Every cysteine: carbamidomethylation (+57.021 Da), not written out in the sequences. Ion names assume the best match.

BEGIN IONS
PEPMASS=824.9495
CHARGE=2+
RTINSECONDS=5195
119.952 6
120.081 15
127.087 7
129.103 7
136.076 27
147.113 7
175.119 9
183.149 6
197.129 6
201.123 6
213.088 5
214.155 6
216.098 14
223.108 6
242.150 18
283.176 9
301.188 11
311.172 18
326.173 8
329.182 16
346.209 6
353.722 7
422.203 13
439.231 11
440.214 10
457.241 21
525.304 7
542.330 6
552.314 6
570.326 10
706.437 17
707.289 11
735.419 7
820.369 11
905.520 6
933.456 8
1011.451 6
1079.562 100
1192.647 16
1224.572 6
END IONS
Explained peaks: y1 +K (147.113), y9 (1079.562), y10 +I (1192.647), b3 +AGS (216.098), b4 +L (329.182), b5 +Q (457.241), b6 +I (570.326), y1-H2O (129.103), b4-H2O (311.172), b5-H2O (439.231), b5-NH3 (440.214), b6-H2O (552.314), a4 (301.188), a6 (542.330), internal SL (201.123), internal LQ-CO (214.155), internal LQ (242.150), internal PYTTED (707.289), Imm-Y (136.076)
Best hit: AGSLQIPYTTEDLIK
Chance of being right: 90%
Modified residues: none; Formula: C74H121N17O25; Precursor error: +7.6 ppm; Bond coverage: 5 of 14; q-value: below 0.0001; Protein match: Metalloprotease TIKI1 (TRABD2A, Q86V40); Observed mass: 1647.884 Da

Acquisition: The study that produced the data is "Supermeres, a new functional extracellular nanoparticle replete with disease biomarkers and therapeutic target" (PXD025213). Organism of origin: Homo sapiens. Digested with trypsin. Instrument used: Q Exactive Plus. Fragmentation used: HCD.